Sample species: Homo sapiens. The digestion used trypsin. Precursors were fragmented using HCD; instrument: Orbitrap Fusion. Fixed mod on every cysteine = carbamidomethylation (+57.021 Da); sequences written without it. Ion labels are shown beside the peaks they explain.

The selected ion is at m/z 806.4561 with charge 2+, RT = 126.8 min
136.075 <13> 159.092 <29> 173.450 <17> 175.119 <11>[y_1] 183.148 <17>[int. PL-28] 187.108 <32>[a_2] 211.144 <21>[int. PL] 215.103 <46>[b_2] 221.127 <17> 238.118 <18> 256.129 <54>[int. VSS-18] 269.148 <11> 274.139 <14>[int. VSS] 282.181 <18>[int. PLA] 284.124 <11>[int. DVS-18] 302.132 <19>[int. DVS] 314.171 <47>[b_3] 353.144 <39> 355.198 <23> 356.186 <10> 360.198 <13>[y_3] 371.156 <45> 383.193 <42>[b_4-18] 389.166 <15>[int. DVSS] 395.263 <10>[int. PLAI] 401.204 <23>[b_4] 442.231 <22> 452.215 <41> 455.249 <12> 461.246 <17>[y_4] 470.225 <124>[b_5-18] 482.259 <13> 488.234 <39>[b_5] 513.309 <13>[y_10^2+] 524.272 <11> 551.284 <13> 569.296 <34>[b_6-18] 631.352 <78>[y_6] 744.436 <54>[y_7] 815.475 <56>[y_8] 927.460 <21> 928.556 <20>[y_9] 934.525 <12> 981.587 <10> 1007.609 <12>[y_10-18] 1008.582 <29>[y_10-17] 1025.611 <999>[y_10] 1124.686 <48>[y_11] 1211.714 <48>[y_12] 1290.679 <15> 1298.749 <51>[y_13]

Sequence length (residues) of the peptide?
16 residues in total.

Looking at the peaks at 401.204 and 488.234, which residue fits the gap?
Delta = 87.030; match: serine (S) (residue mass 87.032).

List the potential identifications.
- VDVSSVPLAIGLTGQR, probability 0.99

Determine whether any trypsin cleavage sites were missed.
None.